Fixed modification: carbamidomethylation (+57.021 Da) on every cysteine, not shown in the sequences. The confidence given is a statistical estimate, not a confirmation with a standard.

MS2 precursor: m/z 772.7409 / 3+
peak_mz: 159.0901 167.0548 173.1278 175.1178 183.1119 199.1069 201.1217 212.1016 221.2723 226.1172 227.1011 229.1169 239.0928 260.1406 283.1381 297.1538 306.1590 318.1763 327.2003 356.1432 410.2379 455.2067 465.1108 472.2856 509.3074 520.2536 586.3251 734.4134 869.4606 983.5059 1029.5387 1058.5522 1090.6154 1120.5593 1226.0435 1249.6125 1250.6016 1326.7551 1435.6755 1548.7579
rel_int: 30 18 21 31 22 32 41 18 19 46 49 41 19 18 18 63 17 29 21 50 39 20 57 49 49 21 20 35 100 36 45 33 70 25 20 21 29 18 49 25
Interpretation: MKPGAALVIWEHNPWNPVTR (confidence 0.99)
Calculated monoisotopic mass: 2315.1997 Da | Mass error: +0.5 ppm | Cleavages seen: 10 of 19 | Protein's organism: Nitrospira moscoviensis | Precursor neutral mass: 2315.201 Da | Stretches of unproven order: M1-K2, P3-V8, P14-W15, P17-T19
Ion assignments: 175.12: y1, 472.29: y4, 586.33: y5, 869.46: y7, 983.51: y8, 1120.56: y9, 1249.61: y10, 1435.68: y11, 1548.76: y12, 260.14: b2, 226.12: int(PGA), 297.15: int(PGAA), 410.24: int(PGAAL), 509.31: int(PGAALV), 159.09: imm(W)

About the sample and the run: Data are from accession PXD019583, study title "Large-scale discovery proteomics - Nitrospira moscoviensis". The sample originates from Nitrospira moscoviensis. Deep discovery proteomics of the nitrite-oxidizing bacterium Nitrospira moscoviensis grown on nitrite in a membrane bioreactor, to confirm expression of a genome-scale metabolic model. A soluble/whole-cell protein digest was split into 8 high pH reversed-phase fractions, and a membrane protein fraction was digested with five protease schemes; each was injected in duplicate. Recorded for this sample: run type: fraction series; strain: M-1; genome: NZ_CP011801.1; material: cells; medium: NOB mineral salts medium with nitrite; setting: membrane bioreactor, steady state; extract: soluble protein fraction, high pH reversed-phase fractionated; fraction: high pH fraction 8. Proteolysis: trypsin. Mass spectrometer: Q Exactive.